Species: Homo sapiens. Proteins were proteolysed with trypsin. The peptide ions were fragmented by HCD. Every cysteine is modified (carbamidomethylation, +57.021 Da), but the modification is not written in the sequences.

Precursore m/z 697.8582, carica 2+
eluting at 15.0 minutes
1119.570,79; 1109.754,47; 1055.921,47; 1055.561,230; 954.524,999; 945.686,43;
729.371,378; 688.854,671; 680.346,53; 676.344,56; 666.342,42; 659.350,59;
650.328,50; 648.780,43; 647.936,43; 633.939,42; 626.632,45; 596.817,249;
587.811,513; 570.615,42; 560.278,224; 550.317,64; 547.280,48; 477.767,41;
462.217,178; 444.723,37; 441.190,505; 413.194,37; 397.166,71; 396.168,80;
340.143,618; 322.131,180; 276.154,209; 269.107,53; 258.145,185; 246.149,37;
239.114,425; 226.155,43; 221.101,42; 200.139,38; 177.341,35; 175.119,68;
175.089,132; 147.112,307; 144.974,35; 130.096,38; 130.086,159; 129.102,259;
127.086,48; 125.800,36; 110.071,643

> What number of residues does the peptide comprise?
Residues: 13.

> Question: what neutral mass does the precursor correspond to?
1393.702 Da, obtained as 2 × (m/z − 1.00728).

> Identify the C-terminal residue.
Lysine (K).

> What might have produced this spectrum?
AMHTPKPAVGEEK
Probability correct: 0.99

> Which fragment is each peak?
  110.071 imm(H)
  129.102 y1-H2O
  130.086 y1-NH3
  147.112 y1
  175.089 a2
  221.101 HT-H2O internal
  226.155 PK internal
  239.114 HT internal
  258.145 y2-H2O
  269.107 MH internal
  276.154 y2
  322.131 b3-H2O
  340.143 b3
  413.194 a4
  441.190 b4
  462.217 y4
  477.767 y9++
  560.278 b11++
  587.811 y11-H2O++
  596.817 y11++
  666.342 b6
  688.854 parent-H2O++
  729.371 y7
  954.524 y9
  1055.561 y10
  1119.570 b11

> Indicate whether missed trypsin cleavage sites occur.
It has none.

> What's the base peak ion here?
m/z: 954.524 | Ion: y9 | Description: the last 9 residues (PKPAVGEEK), charge 1+